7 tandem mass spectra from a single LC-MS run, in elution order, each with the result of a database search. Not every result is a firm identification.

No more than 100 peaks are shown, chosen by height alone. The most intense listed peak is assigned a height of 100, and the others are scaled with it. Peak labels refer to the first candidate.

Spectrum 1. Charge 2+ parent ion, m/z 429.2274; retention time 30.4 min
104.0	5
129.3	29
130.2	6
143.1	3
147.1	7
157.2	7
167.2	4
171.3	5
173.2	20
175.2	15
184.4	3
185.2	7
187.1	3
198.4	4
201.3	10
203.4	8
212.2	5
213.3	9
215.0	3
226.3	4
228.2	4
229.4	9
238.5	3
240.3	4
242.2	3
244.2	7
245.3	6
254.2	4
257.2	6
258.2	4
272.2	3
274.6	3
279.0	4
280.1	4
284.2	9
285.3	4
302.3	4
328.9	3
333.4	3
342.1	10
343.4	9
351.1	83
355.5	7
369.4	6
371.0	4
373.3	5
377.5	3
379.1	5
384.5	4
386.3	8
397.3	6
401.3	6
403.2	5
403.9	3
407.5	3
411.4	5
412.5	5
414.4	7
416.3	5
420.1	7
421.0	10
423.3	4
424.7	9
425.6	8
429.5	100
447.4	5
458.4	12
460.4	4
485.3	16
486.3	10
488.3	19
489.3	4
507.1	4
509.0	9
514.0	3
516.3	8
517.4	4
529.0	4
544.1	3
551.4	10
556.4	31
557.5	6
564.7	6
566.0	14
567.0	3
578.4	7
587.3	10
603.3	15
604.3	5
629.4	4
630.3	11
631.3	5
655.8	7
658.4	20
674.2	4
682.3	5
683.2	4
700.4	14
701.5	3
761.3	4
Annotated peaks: 175.2 -> y_1, 343.4 -> y_3, 414.4 -> y_4, 485.3 -> y_5, 556.4 -> y_6, 302.3 -> b_3, 373.3 -> b_4, 157.2 -> y_1-H2O, 185.2 -> b_2-H2O, 284.2 -> b_3-H2O, 557.5 -> y_6 M+1
Peptide call: DSVAAAPAR (almost certain, 98%)
Error: -0.0 ppm
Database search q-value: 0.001
Protein match: Protein Hook homolog 1 (Hook1, Q8BIL5)
Species: Mus musculus
Measured neutral mass: 856.440 Da

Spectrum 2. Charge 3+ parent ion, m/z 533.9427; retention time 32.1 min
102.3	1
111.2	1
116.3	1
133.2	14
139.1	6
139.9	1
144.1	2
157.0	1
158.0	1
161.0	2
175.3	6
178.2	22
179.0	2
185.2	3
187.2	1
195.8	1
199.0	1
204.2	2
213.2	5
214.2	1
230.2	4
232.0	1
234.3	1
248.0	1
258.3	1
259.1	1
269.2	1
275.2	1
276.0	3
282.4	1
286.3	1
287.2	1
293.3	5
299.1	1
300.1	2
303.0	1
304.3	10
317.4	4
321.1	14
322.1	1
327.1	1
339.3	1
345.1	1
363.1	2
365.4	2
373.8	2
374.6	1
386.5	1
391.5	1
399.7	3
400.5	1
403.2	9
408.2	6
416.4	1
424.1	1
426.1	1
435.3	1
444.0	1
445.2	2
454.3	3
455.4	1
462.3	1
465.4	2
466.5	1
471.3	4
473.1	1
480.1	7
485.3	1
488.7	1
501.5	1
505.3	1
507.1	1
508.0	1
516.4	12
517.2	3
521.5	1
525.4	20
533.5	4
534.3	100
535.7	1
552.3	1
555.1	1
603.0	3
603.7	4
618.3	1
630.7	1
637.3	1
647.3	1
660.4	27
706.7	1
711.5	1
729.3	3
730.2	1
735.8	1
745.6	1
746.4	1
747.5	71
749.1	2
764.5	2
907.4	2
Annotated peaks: 175.3 -> y_1, 403.2 -> b_4
Peptide call: EESGGVAVAAAGPGSGKR (more likely than not, 70%); KTSISSM[Oxidation]RTSISER with an M+1 precursor (less likely, 10%); other (less likely, 20%)
Measured neutral mass: 1598.806 Da

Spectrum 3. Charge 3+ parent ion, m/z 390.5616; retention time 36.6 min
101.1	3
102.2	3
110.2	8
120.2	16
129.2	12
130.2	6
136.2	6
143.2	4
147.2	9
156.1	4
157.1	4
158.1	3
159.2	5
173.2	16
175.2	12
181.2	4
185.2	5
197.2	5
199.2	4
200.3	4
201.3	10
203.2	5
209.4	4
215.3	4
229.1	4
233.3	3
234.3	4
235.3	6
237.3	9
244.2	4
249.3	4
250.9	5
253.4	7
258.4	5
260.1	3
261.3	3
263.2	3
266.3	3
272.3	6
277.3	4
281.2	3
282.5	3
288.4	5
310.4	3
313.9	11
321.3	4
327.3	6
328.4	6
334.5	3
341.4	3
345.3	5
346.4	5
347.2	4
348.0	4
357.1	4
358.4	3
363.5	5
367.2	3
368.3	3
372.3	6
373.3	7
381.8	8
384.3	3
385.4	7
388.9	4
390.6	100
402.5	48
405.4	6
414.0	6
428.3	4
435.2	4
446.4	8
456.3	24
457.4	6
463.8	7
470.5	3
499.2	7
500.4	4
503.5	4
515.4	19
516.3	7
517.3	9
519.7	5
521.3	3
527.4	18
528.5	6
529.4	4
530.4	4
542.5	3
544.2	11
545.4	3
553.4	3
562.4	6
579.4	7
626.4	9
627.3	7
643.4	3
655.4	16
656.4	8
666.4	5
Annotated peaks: 175.2 -> y_1, 345.3 -> y_3, 173.2 -> y_3^2, 402.5 -> y_4, 515.4 -> y_5, 258.4 -> y_5^2, 643.4 -> y_6, 327.3 -> b_3, 456.3 -> b_4, 527.4 -> b_5, 655.4 -> b_6, 457.4 -> b_4 M+1, 516.3 -> y_5 M+1, 528.5 -> b_5 M+1, 656.4 -> b_6 M+1
Peptide call: RVAEAQLGGLR (almost certain, 99%)
Error: -4.0 ppm
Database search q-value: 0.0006
Protein match: Rootletin (Crocc, Q8CJ40)
Species: Mus musculus
Measured neutral mass: 1168.663 Da

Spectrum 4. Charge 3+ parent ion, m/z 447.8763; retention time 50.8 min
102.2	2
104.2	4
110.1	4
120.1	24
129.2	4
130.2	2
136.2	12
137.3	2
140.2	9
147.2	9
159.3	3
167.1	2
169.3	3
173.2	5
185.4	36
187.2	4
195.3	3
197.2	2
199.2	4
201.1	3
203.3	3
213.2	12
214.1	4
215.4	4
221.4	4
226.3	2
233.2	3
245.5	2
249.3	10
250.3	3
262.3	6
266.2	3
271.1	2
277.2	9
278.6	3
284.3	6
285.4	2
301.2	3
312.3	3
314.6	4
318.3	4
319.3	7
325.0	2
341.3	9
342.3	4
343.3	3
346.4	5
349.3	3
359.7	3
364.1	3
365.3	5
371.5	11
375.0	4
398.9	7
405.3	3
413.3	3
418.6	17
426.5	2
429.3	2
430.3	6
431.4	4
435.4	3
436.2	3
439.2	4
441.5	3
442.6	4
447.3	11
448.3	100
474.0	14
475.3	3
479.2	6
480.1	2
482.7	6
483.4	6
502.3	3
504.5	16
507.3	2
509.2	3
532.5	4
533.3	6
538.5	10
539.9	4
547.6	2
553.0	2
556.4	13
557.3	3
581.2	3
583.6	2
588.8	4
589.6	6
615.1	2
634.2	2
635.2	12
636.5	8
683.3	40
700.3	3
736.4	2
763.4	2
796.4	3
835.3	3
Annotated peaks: 147.2 -> y_1, 284.3 -> y_2, 341.3 -> y_3, 504.5 -> y_4, 635.2 -> y_5, 318.3 -> y_5^2, 375.0 -> y_6^2, 418.6 -> y_7^2, 482.7 -> y_8^2, 556.4 -> y_9^2, 371.5 -> y_9^3, 507.3 -> b_4, 129.2 -> y_1-H2O, 102.2 -> a_1, 104.2 -> imm(M), 110.1 -> imm(H), 120.1 -> imm(F), 136.2 -> imm(Y)
Peptide call: ETFESLMYGHK (almost certain, 99%)
Error: -0.0 ppm
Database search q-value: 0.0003
Protein match: MAGUK p55 subfamily member 4 (Mpp4, Q6P7F1)
Species: Mus musculus
Measured neutral mass: 1340.607 Da

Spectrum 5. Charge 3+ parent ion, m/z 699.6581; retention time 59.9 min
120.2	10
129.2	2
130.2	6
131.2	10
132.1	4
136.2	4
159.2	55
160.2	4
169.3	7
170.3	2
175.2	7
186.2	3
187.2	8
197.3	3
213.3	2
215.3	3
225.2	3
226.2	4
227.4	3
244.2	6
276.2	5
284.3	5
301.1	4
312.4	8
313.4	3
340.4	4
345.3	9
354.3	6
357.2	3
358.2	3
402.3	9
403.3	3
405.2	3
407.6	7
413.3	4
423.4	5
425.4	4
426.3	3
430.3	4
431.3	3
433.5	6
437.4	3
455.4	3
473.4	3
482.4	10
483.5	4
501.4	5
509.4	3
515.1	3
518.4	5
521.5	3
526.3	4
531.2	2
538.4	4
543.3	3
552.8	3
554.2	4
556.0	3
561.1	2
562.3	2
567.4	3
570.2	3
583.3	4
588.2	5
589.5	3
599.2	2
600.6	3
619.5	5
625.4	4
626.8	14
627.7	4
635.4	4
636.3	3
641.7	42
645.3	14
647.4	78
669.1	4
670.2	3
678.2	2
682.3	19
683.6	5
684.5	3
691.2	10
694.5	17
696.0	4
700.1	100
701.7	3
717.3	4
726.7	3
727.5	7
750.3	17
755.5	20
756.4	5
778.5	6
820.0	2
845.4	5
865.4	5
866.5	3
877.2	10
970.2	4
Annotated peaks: 175.2 -> y_1, 645.3 -> y_7, 244.2 -> b_2, 647.4 -> b_5, 865.4 -> b_7, 755.5 -> b_13^2, 345.3 -> a_3, 482.4 -> a_4, 641.7 -> b_10^2 or b_18^3, 682.3 -> b_11-H2O^2 or y_13-NH3^2, 120.2 -> imm(F), 866.5 -> b_7 M+1
Peptide call: ENEHHAFTC[Carbamidomethyl]RVAGGSATPR (almost certain, 98%)
Error: -3.9 ppm
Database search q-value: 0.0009
Protein match: Transmembrane protein 25 (Tmem25, Q9DCF1)
Species: Mus musculus
Measured neutral mass: 2095.952 Da

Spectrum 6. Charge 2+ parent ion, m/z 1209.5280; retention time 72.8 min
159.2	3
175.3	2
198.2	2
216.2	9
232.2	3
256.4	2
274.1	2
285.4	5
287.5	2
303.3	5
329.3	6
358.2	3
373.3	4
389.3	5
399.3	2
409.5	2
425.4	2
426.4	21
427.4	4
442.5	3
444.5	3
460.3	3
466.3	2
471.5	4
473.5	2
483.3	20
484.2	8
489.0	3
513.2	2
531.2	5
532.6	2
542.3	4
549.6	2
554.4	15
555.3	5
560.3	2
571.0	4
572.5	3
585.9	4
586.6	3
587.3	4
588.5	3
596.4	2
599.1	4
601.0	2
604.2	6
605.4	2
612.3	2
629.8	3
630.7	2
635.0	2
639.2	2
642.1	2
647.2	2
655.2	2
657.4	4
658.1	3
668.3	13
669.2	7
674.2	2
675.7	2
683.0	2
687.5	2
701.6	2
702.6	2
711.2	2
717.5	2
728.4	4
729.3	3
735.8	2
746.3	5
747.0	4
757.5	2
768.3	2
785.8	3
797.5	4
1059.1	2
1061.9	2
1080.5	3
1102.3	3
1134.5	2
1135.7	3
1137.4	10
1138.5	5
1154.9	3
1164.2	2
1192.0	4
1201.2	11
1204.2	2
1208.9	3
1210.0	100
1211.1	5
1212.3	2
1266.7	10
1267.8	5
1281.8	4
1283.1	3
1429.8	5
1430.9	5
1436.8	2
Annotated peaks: 175.3 -> y_1, 232.2 -> y_2, 329.3 -> y_3, 426.4 -> y_4, 483.3 -> y_5, 554.4 -> y_6, 668.3 -> y_7, 797.5 -> y_8, 1080.5 -> y_10, 1137.4 -> y_11, 1266.7 -> y_12, 1429.8 -> y_13, 1102.3 -> y_20^2, 216.2 -> b_2, 303.3 -> b_3, 604.2 -> b_5, 746.3 -> b_7, 1281.8 -> b_11, 466.3 -> y_5-NH3, 198.2 -> b_2-H2O, 587.3 -> b_5-NH3, 657.4 -> b_6-H2O, 728.4 -> b_7-H2O, 1134.5 -> b_10-H2O, 647.2 -> a_6, 159.2 -> imm(W), 427.4 -> y_4 M+1, 484.2 -> y_5 M+1, 555.3 -> y_6 M+1, 605.4 -> b_5 M+1, 669.2 -> y_7 M+1, 1138.5 -> y_11 M+1, 1267.8 -> y_12 M+1, 1430.9 -> y_13 M+1
Peptide call: SQSWDAAGWYEGPWENAGPPGR (almost certain, 99%)
Error: -1.9 ppm
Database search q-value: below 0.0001
Measured neutral mass: 2417.041 Da

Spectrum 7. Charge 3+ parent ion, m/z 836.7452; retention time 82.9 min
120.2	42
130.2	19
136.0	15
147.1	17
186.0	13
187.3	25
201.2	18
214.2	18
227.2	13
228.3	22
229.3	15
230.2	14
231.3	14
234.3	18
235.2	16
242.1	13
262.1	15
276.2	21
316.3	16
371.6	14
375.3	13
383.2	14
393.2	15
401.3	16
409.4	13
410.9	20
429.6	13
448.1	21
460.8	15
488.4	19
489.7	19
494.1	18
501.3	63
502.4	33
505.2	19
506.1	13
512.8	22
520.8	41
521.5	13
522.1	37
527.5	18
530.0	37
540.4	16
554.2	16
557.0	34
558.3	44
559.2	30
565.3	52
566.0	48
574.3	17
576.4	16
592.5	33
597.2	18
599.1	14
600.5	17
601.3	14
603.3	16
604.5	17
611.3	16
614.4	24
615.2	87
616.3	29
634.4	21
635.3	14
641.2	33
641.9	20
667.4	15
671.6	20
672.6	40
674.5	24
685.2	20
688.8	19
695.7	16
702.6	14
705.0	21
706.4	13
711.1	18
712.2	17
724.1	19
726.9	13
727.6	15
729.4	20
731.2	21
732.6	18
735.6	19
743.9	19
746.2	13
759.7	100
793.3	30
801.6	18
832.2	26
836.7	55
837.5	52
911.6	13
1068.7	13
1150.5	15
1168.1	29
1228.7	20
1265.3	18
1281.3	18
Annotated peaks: 147.1 -> y_1, 276.2 -> y_2, 501.3 -> y_4, 558.3 -> y_5, 672.6 -> y_6, 641.2 -> y_11^2, 242.1 -> b_2, 614.4 -> b_6, 727.6 -> b_7, 530.0 -> b_10^2, 565.3 -> b_11^2, 1228.7 -> b_12, 615.2 -> b_12^2, 671.6 -> b_13^2, 911.6 -> b_9-H2O, 214.2 -> a_2, 120.2 -> imm(F)
Peptide call: QLGEEGITTEAVLNFFSNGPQEK (almost certain, 99%)
Error: -1.7 ppm
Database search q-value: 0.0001
Protein match: Retinal-specific phospholipid-transporting ATPase ABCA4 (Abca4, O35600)
Species: Mus musculus
Measured neutral mass: 2507.214 Da

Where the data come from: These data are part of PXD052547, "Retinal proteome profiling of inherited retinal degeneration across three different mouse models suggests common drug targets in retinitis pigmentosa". The sample originates from Mus musculus. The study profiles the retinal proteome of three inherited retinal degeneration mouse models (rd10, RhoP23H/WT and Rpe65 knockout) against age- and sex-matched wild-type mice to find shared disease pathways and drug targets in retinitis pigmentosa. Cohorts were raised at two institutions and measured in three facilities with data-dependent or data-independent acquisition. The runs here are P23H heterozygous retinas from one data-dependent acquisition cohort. The digest was prepared with trypsin. MS/MS on Orbitrap Fusion Lumos, fragmentation by HCD. Fragments were measured at unit resolution, so match them within 0.5 m/z.